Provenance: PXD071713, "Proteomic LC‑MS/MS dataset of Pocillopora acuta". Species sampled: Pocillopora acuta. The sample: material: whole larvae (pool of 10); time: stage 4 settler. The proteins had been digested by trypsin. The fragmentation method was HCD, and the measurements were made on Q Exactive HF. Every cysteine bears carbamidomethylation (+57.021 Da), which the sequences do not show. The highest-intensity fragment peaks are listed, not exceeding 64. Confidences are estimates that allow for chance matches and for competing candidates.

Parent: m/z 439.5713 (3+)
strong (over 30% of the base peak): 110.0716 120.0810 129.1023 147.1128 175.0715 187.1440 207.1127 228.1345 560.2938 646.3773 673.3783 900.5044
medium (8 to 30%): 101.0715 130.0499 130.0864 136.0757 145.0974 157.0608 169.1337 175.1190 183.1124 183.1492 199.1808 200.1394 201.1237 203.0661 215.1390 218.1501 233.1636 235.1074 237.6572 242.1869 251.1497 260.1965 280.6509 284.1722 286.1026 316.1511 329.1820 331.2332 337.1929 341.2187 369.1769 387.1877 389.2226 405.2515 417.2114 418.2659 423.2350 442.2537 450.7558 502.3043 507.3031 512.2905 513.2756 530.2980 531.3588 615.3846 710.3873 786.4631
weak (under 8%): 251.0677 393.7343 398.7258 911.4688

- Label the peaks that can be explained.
  175.1190 y1 +R, 423.2350 y3 +TF, 560.2938 y4 +H, 280.6509 y4(2+), 673.3783 y5 +I, 337.1929 y5(2+), 786.4631 y6 +L, 393.7343 y6(2+), 900.5044 y7 +N, 450.7558 y7(2+), 507.3031 y8(2+) +I, 203.0661 b2 +DS, 286.1026 b3-H2O, 175.0715 a2, 329.1820 TIN internal, 341.2187 INL internal, 110.0716 immonium H, 120.0810 immonium F

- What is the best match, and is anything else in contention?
  DSTINLIHTFR
Confidence in the match: secure
Probable second peptide in the scan: LKYPLLSDLNHQIAK/4 at m/z 439.01, with 147.1128 y1, 218.1501 y2, 242.1869 b2, 331.2332 y3, 405.2515 b3, 502.3043 b4, 615.3846 b5